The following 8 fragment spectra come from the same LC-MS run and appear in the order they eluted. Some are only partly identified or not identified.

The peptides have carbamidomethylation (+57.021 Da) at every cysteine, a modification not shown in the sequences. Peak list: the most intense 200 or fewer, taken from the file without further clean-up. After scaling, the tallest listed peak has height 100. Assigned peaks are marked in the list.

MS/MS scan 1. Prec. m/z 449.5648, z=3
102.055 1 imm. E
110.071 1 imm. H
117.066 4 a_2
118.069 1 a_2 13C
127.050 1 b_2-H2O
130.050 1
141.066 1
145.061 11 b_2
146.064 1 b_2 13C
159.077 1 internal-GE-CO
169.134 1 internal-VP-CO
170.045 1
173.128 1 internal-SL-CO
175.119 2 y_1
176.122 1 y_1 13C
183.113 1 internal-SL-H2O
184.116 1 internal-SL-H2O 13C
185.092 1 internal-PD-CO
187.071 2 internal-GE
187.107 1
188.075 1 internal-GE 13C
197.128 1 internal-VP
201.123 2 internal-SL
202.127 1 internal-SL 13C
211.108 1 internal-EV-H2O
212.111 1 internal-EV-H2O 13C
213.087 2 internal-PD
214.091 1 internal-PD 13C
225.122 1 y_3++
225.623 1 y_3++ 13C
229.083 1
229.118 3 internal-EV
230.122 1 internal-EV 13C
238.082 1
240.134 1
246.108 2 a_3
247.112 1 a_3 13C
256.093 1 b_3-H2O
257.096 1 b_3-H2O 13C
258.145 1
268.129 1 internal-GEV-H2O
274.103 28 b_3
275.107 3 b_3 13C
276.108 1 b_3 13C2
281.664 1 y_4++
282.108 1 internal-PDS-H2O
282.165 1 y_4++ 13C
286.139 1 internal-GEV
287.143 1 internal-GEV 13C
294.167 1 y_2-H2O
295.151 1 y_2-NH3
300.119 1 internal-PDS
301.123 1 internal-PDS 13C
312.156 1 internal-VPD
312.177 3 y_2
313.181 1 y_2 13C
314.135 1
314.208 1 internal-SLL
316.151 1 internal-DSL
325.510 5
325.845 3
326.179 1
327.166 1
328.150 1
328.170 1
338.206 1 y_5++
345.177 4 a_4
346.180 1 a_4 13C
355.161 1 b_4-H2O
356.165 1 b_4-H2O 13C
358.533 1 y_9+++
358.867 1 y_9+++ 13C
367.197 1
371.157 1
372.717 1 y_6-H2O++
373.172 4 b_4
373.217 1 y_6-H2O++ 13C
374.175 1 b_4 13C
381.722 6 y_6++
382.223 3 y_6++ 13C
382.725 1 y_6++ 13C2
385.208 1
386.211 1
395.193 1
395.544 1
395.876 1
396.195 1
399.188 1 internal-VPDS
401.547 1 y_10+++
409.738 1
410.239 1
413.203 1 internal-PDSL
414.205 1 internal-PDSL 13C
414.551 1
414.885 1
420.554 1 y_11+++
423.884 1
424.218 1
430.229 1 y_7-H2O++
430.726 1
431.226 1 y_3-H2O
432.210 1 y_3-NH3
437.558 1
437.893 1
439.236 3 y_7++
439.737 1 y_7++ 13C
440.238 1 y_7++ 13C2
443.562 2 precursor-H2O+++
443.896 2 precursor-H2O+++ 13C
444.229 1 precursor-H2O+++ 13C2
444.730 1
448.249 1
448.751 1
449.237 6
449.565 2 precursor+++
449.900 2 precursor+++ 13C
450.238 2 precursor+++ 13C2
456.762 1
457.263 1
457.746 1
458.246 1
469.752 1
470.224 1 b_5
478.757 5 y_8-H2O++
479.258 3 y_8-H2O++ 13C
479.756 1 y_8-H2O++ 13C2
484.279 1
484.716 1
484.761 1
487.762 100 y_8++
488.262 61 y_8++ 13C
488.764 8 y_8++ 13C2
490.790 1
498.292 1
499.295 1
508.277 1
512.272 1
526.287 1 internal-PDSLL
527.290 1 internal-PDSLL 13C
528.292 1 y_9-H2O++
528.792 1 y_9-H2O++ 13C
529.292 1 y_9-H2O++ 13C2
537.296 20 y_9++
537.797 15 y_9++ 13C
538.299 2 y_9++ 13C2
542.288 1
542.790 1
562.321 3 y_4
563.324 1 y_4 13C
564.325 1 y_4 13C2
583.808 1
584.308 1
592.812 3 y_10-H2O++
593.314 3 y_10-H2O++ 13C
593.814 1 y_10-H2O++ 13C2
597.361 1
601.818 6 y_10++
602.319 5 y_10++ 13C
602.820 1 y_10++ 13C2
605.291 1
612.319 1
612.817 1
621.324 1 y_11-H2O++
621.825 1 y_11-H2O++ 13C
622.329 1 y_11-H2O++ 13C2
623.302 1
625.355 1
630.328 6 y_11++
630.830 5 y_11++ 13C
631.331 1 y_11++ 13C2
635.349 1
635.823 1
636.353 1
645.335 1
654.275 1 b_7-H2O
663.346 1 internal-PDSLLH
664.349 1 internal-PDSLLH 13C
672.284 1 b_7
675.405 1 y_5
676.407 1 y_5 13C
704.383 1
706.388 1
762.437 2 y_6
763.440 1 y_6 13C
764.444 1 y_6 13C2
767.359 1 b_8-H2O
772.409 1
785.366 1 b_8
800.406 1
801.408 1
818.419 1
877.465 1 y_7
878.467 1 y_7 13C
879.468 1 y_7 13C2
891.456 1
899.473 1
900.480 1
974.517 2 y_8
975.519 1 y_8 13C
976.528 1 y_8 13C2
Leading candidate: SGEVPDSLLHHR
Confidence: almost certain
Runners-up: none close
Residues the ladder does not order: none

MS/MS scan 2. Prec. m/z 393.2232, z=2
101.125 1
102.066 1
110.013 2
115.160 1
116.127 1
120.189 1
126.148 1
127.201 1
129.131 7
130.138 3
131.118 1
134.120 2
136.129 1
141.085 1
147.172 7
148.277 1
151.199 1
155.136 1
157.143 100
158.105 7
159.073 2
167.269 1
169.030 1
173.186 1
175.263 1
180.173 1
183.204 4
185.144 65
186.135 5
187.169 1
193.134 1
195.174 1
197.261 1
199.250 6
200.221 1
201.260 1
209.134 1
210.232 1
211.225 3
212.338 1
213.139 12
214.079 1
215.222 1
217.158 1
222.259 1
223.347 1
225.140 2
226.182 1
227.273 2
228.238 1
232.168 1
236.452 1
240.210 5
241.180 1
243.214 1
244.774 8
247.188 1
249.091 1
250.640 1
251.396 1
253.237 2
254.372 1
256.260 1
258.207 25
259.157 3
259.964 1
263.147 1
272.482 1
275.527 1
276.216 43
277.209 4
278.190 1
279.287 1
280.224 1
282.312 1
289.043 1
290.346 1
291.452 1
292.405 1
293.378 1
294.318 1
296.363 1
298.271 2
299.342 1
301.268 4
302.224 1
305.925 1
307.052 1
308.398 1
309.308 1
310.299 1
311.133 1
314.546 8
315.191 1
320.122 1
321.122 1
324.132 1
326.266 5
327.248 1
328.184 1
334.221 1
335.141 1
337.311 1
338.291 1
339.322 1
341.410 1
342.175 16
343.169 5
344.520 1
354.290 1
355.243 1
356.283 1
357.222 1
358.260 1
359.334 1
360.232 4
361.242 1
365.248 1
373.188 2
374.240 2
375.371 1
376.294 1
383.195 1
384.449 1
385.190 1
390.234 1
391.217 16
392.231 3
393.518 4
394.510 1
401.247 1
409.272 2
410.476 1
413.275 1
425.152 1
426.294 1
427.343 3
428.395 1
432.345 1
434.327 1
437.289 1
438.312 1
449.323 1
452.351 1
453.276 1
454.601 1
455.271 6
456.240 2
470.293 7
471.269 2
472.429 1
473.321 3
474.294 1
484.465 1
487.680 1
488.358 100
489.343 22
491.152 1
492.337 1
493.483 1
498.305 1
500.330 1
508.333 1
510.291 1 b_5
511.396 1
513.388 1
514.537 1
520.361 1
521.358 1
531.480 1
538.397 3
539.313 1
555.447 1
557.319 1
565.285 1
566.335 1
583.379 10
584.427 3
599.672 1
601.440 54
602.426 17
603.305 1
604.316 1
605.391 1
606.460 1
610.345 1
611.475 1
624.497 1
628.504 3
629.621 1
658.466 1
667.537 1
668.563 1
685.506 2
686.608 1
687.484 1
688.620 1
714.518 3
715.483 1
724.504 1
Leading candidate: ALLPDEK
Confidence: about even
Runners-up: none close

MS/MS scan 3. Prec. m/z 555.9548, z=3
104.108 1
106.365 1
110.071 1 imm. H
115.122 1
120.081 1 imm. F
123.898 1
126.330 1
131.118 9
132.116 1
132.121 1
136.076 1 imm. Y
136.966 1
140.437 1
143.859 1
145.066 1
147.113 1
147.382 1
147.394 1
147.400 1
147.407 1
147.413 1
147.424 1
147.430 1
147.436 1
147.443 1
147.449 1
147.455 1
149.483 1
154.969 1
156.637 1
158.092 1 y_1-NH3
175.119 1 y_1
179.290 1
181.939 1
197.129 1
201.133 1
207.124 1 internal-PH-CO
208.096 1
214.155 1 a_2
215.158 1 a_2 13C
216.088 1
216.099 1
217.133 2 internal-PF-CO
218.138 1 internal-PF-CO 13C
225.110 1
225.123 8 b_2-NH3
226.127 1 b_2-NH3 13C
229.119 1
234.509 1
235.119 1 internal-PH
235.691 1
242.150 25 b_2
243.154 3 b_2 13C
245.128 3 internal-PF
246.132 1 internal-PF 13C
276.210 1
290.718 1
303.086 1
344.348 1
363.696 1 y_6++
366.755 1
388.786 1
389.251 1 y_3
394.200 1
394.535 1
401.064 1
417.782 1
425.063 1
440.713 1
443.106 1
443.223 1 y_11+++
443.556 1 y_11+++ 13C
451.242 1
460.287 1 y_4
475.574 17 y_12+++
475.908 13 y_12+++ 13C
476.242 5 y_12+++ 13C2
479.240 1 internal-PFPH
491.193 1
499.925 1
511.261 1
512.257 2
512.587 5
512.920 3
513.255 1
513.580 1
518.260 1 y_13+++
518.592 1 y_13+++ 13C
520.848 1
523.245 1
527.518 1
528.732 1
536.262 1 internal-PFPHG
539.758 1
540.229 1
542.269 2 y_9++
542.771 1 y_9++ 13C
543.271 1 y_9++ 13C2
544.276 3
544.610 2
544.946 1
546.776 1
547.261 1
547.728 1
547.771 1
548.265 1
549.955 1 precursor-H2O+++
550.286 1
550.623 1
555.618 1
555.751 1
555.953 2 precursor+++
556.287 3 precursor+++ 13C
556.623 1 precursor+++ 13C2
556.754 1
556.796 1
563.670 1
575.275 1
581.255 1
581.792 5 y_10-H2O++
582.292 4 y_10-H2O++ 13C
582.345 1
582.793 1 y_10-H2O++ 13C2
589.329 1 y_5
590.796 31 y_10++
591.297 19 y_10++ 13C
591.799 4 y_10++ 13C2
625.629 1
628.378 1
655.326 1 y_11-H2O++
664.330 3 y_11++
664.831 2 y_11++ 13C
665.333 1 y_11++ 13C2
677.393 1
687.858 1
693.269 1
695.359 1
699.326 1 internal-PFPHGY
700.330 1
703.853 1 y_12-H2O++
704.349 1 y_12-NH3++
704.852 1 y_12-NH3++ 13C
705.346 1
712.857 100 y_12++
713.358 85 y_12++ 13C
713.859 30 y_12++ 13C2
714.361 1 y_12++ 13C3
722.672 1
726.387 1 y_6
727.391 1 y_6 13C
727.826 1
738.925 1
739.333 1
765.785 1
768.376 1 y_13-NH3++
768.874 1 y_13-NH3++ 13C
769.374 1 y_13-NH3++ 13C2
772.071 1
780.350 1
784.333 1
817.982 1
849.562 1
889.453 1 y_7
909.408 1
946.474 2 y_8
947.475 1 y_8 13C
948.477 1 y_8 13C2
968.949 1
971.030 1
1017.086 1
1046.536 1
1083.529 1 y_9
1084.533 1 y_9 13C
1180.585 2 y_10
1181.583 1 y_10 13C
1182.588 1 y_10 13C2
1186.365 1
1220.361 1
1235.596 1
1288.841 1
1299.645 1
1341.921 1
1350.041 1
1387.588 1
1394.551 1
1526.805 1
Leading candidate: LQPFPHGYHEALTR
Confidence: highly likely
Runners-up: none close
Residues the ladder does not order: L12-T13

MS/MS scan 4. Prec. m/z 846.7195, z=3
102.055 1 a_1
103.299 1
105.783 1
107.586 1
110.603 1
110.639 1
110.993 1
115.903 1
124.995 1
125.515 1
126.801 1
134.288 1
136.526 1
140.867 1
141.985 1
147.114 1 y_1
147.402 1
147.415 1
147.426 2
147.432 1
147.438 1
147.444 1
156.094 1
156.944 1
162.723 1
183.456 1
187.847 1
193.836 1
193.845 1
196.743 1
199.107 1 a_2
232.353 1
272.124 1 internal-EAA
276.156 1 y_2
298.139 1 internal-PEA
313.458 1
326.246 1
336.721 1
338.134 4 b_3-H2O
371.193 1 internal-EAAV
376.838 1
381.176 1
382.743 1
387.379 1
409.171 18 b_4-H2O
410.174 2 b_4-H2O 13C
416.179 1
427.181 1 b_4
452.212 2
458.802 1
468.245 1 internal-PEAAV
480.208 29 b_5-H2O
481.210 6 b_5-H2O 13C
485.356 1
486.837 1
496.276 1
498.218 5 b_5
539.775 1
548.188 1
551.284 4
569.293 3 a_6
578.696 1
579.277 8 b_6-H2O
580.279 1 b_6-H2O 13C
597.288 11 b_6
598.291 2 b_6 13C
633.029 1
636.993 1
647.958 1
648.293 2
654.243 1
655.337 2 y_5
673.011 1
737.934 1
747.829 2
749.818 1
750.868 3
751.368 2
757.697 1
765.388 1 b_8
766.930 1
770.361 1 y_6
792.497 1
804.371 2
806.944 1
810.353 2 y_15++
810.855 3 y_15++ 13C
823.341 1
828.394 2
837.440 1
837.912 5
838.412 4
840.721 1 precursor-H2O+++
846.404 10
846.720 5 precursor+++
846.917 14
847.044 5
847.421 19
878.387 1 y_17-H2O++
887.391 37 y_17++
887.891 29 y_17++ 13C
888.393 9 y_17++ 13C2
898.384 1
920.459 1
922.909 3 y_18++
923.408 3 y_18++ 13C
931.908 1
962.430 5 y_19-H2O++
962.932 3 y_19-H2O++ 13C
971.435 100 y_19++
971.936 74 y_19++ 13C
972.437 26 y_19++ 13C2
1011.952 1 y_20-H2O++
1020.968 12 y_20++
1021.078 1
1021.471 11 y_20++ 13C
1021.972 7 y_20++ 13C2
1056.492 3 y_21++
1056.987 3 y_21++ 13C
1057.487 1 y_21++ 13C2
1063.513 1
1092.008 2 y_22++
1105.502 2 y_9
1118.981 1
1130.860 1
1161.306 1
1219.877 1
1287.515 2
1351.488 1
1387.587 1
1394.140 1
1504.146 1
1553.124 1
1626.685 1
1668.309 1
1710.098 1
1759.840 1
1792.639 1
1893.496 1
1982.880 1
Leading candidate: EPEAAVPAPGPGGESSGFMDHLEEK
Confidence: highly likely
Runners-up: none close
Residues the ladder does not order: E1-E3, P9-G10, P11-S16, G17-M19, H21-E23

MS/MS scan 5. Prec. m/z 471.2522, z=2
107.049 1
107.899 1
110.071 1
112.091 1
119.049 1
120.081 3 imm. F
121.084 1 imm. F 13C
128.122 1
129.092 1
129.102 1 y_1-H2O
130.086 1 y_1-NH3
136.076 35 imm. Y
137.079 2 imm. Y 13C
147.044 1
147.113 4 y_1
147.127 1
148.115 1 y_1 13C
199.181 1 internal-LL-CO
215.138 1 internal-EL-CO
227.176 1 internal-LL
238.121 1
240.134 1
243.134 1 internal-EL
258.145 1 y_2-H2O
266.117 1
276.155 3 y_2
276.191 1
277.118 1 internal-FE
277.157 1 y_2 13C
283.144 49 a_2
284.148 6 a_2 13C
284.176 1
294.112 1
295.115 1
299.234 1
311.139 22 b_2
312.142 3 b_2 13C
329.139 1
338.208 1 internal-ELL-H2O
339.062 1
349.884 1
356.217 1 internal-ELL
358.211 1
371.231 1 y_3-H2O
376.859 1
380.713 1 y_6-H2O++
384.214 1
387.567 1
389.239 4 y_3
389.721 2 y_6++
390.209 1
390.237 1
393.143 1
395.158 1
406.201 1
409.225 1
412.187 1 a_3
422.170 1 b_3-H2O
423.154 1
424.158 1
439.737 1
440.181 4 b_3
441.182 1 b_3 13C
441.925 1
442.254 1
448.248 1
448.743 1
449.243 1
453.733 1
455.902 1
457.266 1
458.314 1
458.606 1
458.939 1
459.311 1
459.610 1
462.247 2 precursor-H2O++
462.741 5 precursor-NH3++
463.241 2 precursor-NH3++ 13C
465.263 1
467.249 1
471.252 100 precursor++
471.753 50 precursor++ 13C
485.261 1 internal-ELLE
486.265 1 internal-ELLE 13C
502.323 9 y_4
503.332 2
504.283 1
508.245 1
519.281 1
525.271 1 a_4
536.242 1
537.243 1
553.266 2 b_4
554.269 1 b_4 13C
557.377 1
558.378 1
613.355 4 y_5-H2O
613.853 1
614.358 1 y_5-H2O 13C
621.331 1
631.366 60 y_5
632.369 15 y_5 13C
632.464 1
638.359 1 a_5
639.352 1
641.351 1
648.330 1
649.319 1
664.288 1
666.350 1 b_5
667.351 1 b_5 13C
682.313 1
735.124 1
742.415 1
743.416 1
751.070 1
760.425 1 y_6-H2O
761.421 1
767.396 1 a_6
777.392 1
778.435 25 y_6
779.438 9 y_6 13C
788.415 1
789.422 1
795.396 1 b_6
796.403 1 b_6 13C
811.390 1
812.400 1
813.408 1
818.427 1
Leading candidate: YFELLEK
Confidence: almost certain
Runners-up: none close
Residues the ladder does not order: none

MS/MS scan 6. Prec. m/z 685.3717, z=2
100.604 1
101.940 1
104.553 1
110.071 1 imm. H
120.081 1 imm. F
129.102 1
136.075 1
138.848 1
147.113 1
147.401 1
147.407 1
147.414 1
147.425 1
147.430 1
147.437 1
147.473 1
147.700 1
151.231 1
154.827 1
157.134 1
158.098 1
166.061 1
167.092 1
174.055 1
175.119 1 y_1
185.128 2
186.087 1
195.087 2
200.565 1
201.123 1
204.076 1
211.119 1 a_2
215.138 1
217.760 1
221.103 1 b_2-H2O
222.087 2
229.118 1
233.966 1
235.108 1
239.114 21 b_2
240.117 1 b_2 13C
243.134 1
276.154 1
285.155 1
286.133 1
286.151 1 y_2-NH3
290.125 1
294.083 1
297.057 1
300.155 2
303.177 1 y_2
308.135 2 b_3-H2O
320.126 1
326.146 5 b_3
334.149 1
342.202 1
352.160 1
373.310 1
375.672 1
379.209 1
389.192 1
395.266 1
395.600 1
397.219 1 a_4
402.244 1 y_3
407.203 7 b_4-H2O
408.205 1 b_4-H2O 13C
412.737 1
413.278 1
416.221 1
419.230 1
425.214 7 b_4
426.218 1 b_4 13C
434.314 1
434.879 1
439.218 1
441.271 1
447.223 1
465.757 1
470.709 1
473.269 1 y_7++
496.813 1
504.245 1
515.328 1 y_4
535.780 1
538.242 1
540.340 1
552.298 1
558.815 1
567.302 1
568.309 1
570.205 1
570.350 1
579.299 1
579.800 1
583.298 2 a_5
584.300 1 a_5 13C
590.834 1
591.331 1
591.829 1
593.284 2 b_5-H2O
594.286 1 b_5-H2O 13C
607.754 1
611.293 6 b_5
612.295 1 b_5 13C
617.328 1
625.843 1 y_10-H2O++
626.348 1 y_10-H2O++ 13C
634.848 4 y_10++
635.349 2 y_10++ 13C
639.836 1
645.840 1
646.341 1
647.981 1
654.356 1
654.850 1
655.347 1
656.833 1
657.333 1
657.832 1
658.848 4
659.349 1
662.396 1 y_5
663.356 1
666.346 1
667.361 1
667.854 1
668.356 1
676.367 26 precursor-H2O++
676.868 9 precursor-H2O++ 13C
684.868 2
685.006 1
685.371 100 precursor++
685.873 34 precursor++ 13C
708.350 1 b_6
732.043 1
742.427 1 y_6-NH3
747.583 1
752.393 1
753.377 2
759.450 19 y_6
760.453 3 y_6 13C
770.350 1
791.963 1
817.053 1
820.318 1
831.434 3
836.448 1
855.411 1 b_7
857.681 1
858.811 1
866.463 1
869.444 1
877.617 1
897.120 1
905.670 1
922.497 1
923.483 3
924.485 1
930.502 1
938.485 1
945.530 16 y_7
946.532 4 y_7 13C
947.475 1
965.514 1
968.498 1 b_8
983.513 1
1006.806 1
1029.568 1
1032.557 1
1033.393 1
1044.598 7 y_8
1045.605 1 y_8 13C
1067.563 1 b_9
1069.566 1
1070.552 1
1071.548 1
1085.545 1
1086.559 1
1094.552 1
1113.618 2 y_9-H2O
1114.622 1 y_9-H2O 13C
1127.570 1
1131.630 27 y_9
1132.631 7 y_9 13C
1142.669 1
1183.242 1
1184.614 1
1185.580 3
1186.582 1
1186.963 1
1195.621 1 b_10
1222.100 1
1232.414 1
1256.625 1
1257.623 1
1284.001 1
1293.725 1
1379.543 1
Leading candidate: THSVWPFLVQR
Confidence: almost certain
Runners-up: none close
Residues the ladder does not order: none
Likely interfering peptide: IADFGLSNLYQK (2+), giving y_1 (147.113), b_2 (185.128), b_3 (300.155), b_4 (447.223), b_5 (504.245), b_6 (617.328), y_6 (752.393), y_8 (922.497), y_9 (1069.566), b_10 (1094.552)

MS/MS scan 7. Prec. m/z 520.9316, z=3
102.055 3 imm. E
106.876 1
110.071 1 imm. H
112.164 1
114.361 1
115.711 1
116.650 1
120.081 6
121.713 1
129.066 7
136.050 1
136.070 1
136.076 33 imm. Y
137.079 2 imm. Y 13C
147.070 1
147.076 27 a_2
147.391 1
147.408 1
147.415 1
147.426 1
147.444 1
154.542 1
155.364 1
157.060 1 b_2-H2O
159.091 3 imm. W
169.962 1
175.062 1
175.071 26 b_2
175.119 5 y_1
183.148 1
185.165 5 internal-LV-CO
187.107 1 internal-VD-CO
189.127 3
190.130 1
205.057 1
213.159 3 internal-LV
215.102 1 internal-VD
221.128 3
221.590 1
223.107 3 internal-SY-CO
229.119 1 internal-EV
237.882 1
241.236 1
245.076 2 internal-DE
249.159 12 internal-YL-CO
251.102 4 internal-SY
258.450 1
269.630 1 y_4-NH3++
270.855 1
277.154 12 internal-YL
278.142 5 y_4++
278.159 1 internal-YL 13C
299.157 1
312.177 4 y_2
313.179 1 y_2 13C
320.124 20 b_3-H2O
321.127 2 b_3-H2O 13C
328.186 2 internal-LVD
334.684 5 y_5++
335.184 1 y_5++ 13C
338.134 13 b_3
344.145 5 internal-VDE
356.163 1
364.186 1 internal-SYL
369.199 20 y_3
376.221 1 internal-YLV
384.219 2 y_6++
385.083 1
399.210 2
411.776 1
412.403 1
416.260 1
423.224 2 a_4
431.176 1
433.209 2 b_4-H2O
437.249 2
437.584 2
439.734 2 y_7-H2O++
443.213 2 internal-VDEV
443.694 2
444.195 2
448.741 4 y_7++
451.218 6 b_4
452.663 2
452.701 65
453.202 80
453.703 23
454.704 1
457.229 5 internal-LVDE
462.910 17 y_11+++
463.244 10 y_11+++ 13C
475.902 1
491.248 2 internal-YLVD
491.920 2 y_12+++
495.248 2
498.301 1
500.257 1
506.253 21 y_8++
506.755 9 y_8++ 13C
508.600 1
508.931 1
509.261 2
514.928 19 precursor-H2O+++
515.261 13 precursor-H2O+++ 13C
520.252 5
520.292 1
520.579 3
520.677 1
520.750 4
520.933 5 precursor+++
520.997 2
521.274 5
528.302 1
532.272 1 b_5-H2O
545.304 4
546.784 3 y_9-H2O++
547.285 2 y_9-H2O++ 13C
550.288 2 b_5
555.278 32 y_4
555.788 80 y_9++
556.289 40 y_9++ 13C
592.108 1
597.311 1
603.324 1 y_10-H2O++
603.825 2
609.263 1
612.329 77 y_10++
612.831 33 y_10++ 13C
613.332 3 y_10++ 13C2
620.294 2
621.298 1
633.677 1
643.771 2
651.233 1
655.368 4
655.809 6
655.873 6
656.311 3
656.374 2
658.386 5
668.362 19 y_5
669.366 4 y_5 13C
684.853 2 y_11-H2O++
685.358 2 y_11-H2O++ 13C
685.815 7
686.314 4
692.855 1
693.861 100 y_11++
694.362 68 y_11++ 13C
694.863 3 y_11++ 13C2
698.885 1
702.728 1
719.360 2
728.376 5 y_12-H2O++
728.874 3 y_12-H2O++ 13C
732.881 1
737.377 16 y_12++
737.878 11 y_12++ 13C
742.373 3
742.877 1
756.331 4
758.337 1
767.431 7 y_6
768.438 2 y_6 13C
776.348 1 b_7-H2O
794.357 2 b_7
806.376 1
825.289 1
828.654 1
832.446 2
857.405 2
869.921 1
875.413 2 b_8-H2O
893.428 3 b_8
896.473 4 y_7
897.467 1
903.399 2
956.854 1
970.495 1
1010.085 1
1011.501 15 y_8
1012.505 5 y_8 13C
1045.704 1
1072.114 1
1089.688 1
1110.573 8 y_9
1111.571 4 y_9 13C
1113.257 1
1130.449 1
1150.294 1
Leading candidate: SSYLVDEVLWGHR
Confidence: almost certain
Runners-up: none close
Residues the ladder does not order: none

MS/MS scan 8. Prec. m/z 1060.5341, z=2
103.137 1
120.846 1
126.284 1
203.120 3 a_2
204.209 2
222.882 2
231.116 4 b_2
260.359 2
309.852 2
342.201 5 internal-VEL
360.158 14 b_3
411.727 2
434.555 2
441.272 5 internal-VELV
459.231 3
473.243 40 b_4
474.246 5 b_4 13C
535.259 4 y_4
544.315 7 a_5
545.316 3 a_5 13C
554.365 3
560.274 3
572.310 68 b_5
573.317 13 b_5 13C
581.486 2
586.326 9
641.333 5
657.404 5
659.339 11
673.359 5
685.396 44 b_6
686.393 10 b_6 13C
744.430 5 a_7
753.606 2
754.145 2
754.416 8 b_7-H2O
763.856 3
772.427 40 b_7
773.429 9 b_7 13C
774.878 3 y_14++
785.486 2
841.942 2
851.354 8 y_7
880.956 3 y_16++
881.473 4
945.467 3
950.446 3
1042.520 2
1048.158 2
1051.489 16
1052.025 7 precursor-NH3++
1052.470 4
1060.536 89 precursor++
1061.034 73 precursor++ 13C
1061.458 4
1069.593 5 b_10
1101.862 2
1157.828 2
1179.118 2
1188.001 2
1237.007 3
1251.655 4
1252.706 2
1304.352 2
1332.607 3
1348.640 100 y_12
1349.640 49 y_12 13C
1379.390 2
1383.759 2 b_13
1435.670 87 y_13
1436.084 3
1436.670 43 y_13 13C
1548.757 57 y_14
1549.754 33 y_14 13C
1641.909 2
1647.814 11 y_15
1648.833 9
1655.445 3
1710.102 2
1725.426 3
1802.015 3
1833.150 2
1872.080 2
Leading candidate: MVELVISPSLTVNSDCLDK
Confidence: almost certain
Runners-up: none close
Residues the ladder does not order: M1-V2, P8-L10, T11-V12, S14-D15, C16-K19

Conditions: Sample conditions: run type: standard. The fragments were produced by HCD. Material: synthetic peptides.